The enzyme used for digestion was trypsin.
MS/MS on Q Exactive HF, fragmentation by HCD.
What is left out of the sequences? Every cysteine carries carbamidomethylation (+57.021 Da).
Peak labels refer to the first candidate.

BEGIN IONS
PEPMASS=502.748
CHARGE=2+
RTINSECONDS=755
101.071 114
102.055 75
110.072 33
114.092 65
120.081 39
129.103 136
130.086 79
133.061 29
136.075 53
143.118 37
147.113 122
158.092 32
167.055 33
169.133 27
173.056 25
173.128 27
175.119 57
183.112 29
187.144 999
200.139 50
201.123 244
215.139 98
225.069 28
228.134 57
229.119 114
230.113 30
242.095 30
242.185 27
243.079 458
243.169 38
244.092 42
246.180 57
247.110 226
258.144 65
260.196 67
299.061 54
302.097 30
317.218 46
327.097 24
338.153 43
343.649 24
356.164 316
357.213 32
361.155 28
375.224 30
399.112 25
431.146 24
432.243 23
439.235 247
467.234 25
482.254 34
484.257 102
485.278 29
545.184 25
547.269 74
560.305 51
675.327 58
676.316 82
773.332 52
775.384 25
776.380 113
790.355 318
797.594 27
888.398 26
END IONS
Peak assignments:
y1 +K 147.113
y2 +V 246.180
y3 +E 375.224
y5 +GD 547.269
y6 +E 676.316
y7 +N 790.355
b2 +TL 215.139
y1-H2O 129.103
y1-NH3 130.086
y3-H2O 357.213
y7-NH3 773.332
a2 187.144
int. EGD 302.097
immonium E 102.055
Proposed sequence: TLNEGDEVK
Match probability: 99%
Modifications: none
Chemical formula: C41H69N11O18
Theoretical neutral mass: 1003.4822 Da
Matched intensity: 39%
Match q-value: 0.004
Observed mass: 1003.481 Da